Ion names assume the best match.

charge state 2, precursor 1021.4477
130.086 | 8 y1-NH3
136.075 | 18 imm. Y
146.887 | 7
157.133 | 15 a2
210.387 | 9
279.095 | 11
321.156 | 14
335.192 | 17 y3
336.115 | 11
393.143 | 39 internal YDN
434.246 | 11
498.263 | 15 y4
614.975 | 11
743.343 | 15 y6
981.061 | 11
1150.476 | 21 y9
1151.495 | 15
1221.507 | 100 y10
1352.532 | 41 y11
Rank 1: LAGGYDLMAEYDNMYSTK
Estimated confidence: 90%
Next best: -
Modified residues: none | Chemical formula: C89H132N20O31S2 | Calculated mass: 2040.8809 Da | Precursor mass error: -0.0 ppm | Share of listed intensity explained: 74% | Bond coverage: 6 of 17 | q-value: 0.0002 | Source protein: Antichymotrypsin-2-like isoform X1 (LOC113492637, A0A7E5VCJ0) | Location: 285-302 | Organism: Trichoplusia ni | Observed mass: 2040.881 Da | Order taken from the database: L1-L7, E10-D12, N13-M14, S16-K18

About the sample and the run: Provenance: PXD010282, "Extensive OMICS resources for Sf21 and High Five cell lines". Species listed for the study: Spodoptera frugiperda and Trichoplusia ni. Sample details: strain: High Five; material: cells; extract: tryptic peptides, high pH reversed-phase prefractionated; method: MaxQuant Andromeda peak list, HCD FTMS. The sample was digested using trypsin. Fragments with a clear isotope pattern were recalculated as singly charged ions.